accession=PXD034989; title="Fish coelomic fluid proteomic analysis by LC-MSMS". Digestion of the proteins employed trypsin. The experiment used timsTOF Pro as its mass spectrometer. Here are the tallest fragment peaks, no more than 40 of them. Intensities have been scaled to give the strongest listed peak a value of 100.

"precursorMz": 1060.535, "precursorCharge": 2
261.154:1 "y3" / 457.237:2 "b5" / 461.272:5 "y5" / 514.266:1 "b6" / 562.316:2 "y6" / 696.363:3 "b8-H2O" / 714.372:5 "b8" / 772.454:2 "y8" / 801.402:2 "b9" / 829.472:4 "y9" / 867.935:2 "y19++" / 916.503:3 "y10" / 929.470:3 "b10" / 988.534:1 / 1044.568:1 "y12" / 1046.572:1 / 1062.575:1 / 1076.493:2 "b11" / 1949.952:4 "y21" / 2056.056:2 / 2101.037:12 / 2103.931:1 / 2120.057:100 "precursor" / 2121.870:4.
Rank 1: AVSQAGSLSQM[Oxidation]GASGPLTSLGGK (0.99)
Molecular formula: C87H150N26O33S; Calculated monoisotopic mass: 2119.0579 Da; Matched intensity: 87%; Measured neutral mass: 2119.055 Da; Order taken from the database: A1-V2, S3-Q4, S7-L8, G12-A13, P16-L17, S19-L20, G21-K23